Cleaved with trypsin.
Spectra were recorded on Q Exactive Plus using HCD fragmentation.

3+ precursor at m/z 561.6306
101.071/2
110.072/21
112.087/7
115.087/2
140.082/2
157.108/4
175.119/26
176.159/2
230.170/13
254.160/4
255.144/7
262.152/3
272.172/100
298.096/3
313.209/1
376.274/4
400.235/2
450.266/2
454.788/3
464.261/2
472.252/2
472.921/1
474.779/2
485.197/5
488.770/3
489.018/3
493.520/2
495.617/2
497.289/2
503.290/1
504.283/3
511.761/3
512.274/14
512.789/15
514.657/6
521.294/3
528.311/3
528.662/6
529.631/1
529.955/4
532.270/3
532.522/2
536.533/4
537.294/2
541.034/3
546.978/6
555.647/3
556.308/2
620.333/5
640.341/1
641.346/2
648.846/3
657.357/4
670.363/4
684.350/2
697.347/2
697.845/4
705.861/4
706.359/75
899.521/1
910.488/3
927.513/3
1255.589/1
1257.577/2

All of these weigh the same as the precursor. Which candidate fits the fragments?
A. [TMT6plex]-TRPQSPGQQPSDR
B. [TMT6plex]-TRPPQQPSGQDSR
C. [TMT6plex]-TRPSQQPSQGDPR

[TMT6plex]-TRPSQQPSQGDPR (C). b and y ions that find a matching peak: 2 for A, 2 for B and 10 for C.

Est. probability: 0.99
Matched peaks: 175.119 y1 +R, 272.172 y2 +P, 400.235 b5(2+), 927.513 b6 +Q, 464.261 b6(2+), 512.789 b7(2+) +P, 556.308 b8(2+) +S, 620.333 b9(2+) +Q, 648.846 b10(2+) +G, 706.359 b11(2+) +D, 157.108 y1-H2O, 254.160 y2-H2O, 255.144 y2-NH3, 910.488 b6-NH3, 504.283 b7-NH3(2+), 640.341 b10-NH3(2+), 697.347 b11-H2O(2+), 697.845 b11-NH3(2+), 899.521 a6, 485.197 internal PSQGD, 101.071 imm Q, 112.087 imm R-NH3, 230.170 tag ion